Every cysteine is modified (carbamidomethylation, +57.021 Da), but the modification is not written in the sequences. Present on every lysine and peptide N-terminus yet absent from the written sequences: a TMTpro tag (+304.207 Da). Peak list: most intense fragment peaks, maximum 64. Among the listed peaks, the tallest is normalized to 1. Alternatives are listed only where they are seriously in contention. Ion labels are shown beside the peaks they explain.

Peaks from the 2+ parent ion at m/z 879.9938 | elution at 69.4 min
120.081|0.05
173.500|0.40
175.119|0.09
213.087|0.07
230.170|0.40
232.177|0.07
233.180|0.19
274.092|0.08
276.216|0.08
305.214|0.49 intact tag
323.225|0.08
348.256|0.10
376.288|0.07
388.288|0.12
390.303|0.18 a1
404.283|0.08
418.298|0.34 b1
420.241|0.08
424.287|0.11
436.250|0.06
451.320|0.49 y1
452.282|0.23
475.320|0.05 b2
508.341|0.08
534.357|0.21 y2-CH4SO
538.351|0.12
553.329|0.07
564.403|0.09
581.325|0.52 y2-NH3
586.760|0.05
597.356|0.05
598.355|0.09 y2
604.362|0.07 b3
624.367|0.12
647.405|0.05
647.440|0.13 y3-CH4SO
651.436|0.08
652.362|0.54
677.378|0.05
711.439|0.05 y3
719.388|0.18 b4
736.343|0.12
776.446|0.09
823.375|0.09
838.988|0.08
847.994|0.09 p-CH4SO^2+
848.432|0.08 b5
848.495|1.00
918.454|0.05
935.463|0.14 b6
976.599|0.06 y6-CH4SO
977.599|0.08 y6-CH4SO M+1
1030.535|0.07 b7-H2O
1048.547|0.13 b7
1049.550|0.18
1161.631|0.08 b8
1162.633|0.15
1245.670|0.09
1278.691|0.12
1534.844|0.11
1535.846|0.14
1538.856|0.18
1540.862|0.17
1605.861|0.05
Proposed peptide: LGEDESLLM[Oxidation]K
Chance of being right: 99%
Modifications: oxidation on M9 | Mass error: +0.0 ppm | Matched intensity: 36% | Cleavages seen: 9 of 9 | Protein: Protein phosphatase 6, regulatory subunit 3 (Ppp6r3, A0ABK0LZ23) | Organism: Rattus norvegicus | Neutral mass: 1757.973 Da

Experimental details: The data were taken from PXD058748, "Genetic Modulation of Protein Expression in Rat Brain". Taxon: Rattus norvegicus. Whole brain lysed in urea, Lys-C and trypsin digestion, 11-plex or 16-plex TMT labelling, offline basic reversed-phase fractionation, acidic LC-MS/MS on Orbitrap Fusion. Sample details: material: whole brain. Proteolysis was carried out with trypsin. The spectra come from Orbitrap Fusion, and fragmentation was by HCD.